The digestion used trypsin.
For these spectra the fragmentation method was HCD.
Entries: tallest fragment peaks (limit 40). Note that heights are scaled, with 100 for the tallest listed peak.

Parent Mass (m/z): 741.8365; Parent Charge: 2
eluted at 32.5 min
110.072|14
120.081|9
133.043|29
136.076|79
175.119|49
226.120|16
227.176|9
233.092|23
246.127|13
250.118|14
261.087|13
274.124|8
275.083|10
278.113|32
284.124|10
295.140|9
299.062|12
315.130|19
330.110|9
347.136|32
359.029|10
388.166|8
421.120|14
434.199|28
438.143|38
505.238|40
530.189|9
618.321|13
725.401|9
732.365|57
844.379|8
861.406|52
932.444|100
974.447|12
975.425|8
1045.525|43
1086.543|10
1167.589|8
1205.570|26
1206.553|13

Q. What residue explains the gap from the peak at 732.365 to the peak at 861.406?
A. It works out to 129.041, which fits glutamate (E) (residue mass 129.043).

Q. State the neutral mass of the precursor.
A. By the relation M = (m/z − 1.00728) × 2, M is 1481.658 Da.

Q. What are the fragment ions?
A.
175.119 y1 +R
434.199 y4 +GSD
505.238 y5 +A
618.321 y6 +I
732.365 y7 +N
861.406 y8 +E
932.444 y9 +A
1045.525 y10 +L
1205.570 y11 +C(cam)
278.113 b2 +YN
438.143 b3 +C(cam)
844.379 y8-NH3
261.087 b2-NH3
421.120 b3-NH3
250.118 a2
246.127 C(cam)L-CO internal
274.124 C(cam)L internal
275.083 NC(cam) internal
315.130 AEN internal
388.166 NC(cam)L internal
133.043 imm. C(cam)
136.076 imm. Y

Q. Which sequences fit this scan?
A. YNC(cam)LAENIAGSDR, confident